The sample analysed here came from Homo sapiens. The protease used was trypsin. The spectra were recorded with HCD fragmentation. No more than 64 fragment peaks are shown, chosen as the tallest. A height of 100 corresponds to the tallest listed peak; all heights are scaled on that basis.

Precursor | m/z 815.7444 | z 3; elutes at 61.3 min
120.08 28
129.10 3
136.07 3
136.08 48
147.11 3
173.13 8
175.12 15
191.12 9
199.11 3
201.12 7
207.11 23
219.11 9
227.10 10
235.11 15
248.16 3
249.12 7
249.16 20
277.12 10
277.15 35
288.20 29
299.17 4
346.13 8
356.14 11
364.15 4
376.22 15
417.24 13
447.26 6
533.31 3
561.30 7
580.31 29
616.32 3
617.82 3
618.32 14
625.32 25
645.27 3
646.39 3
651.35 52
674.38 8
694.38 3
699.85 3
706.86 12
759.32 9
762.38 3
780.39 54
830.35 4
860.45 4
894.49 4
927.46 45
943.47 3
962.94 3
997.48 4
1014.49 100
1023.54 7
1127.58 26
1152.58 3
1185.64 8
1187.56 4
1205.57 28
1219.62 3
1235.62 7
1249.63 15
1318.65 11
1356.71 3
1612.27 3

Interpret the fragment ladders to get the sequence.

The precursor at m/z 815.7444 with charge 3+ has a neutral mass of 2444.211 Da.

Series: y; read from: C-terminus; start: water plus a proton (19.018):
y1 175.12: +156.10 = R
y2 288.20: +113.08 = L/I
y3 417.24: +129.04 = E
y4 580.31: +163.07 = Y
y5 651.35: +71.04 = A
y6 780.39: +129.04 = E
y7 927.46: +147.07 = F
y8 1014.49: +87.03 = S
y9 1127.58: +113.09 = L/I
The whole peptide (MH+) lies 1317.64 above the last y ion, matching an unread stretch

b series read N-terminus first; origin at a proton (1.007):
b2 277.15: +276.14 = a gap that may be L/I + Y (this step gives no order)
b3 376.22: +99.07 = V
b4 447.26: +71.04 = A
b(n) 561.30: +114.04 = a gap consistent with N, or G + G
b(n) 674.38: +113.08 = L/I
b(n) 860.45: +186.07 = a gap that may be W, or A + D, or E + G (this step gives no order)
b(n) 1205.57: +345.12 = an unread stretch
b(n) 1318.65: +113.08 = L/I

Result: <276.14>VA<114.04>L<186.07><345.12>LLSFEAYELR, incomplete where a mass is shown. Any L could be I.

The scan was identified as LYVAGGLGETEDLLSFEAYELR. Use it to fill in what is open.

LY accounts for the 276.14 gap (calc. 276.147).
GG accounts for the 114.04 gap (calc. 114.043).
GE accounts for the 186.07 gap (calc. 186.064).
TED accounts for the 345.12 gap (calc. 345.117).
Total: 2444.211 Da calculated, 2444.211 Da from the precursor.

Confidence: secure, 99%
Peak annotations:
F immonium: 120.08
Y immonium: 136.08
internal LS-CO: 173.13
y1: 175.12
internal LS: 201.12
internal SF-CO: 207.11
internal SF: 235.11
internal FE-CO: 249.12
a2: 249.16
internal FE: 277.12
b2: 277.15
y2: 288.20
internal AGGL: 299.17
internal TED: 346.13
internal SFE: 364.15
b3: 376.22
y3: 417.24
b4: 447.26
a6: 533.31
b6: 561.30
y4: 580.31
a7: 646.39
y5: 651.35
b7: 674.38
y6-H2O: 762.38
y6: 780.39
b9: 860.45
y7: 927.46
y8: 1014.49
y9: 1127.58
b12-H2O: 1187.56
b12: 1205.57
b13: 1318.65